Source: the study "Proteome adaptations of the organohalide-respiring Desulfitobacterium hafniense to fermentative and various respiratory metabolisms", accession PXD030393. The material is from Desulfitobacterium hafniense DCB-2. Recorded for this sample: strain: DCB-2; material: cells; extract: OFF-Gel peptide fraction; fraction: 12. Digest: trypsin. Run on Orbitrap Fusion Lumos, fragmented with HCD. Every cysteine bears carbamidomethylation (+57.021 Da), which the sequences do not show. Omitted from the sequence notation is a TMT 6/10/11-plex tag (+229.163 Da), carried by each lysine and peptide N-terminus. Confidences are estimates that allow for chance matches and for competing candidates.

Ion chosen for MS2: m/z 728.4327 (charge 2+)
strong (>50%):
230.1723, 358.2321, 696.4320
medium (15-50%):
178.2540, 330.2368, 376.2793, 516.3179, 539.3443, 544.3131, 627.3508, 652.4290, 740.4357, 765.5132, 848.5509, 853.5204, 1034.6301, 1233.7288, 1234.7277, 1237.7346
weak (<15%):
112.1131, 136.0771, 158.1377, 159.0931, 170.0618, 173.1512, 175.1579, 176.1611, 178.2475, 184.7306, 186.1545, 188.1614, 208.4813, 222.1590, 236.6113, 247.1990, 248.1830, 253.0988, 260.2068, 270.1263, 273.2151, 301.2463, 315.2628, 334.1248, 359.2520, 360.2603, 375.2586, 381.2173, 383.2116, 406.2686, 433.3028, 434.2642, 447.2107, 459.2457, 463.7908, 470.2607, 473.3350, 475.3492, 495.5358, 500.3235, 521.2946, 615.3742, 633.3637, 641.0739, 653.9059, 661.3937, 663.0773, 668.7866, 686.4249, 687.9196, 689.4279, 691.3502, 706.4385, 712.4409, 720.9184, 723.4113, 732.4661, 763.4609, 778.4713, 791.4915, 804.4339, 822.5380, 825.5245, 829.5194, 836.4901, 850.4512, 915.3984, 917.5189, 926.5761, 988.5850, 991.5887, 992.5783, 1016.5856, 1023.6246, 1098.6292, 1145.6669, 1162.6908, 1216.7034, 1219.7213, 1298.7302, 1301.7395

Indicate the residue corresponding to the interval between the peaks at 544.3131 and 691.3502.
The peaks are 147.0371 apart, matching methionine (M) with oxidation with residue mass 147.0354.

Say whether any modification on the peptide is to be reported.
Yes. Modification entry: oxidation on M3.

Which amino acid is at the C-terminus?
K (lysine).

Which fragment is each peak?
y1 at 376.2793, y2 at 539.3443, y3 at 652.4290, y4 at 765.5132, y6 at 1098.6292, b1 at 358.2321, b2 at 544.3131, b3 at 691.3502, b4 at 804.4339, b5 at 917.5189, y1-NH3 at 359.2520, y5-CH4SO at 848.5509, y6-CH4SO at 1034.6301, b3-CH4SO at 627.3508, b4-CH4SO at 740.4357, b5-CH4SO at 853.5204, b6-CH4SO at 1016.5856, a1 at 330.2368, a2 at 516.3179, parent-CH4SO^2+ at 696.4320, WM[Oxidation]L internal at 447.2107, immonium Y at 136.0771, immonium W at 159.0931, tag ion at 230.1723

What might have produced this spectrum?
QWM[Oxidation]LLYK, 0.99

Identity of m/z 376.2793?
m/z 376.2793 is y1: the last residue (K), charge 1+.

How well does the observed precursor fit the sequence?
Compared with the calculated m/z (728.4253), the error amounts to +10.1 ppm.

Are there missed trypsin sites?
The peptide contains none.